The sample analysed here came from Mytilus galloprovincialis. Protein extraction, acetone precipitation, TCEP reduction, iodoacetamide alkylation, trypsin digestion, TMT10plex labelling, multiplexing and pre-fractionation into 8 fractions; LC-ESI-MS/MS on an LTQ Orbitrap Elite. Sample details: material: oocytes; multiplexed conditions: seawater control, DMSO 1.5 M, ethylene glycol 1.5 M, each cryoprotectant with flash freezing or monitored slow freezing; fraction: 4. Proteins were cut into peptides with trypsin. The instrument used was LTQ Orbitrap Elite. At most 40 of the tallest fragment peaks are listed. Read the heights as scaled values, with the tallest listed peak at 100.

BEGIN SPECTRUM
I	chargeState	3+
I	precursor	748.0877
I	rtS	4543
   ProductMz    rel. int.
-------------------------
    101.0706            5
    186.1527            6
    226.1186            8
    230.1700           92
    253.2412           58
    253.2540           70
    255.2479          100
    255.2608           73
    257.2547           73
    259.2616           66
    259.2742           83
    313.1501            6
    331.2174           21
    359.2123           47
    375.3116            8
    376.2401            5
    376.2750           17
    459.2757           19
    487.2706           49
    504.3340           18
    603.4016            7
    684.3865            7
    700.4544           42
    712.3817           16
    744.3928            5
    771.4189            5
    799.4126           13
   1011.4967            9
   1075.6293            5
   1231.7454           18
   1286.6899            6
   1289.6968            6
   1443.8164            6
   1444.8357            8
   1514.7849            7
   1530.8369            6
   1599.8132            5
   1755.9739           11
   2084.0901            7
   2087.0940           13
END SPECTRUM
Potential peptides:
#1 (tmt)-EQPQSPDACK(tmt)PVQK(tmt) 99%
Monoisotopic mass: 2241.2396 Da; Intensity explained: 38%; Bond coverage: 9 of 13; Observed mass: 2241.241 Da; Order taken from the database: P3-Q4, P6-D7, A8-K10
Peak assignments: 376.2750 (y1), 504.3340 (y2), 603.4016 (y3), 700.4544 (y4), 1755.9739 (y12), 359.2123 (b1), 487.2706 (b2), 712.3817 (b4), 799.4126 (b5), 1011.4967 (b7), 331.2174 (a1), 459.2757 (a2), 684.3865 (a4), 771.4189 (a5), 313.1501 (int. PQS), 744.3928 (int. PDACK(tmt)), 101.0706 (imm(Q)), 230.1700 (tag ion)